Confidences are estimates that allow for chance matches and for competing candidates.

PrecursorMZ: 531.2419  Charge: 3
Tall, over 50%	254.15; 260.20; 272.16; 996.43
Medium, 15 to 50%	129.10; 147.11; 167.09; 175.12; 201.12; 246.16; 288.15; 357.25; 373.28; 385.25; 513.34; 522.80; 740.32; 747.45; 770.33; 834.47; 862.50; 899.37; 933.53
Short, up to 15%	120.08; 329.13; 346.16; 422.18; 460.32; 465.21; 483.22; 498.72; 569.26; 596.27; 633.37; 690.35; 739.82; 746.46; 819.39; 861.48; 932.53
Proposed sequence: IC(+57.02)K(+57.02)HPESNFC(+57.02)SR 65%; alternatively IC(+57.02)KH(+57.02)PESNFC(+57.02)SR 10%; alternatively anything else 25%
The doubt is over which residue is modified.
Peak assignments for the first candidate:
120.08 → immonium F
175.12 → y1
422.18 → y3
483.22 → internal-C(+57.02)K(+57.02)H
498.72 → y8++
569.26 → y4
739.82 → y11++
770.33 → y6
899.37 → y7
996.43 → y8

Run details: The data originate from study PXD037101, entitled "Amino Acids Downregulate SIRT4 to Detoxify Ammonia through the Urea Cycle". The biological source of the sample is Mus musculus. Proteolytic enzyme: trypsin. For these measurements the instrument was Orbitrap Fusion Lumos and fragmentation was done by HCD.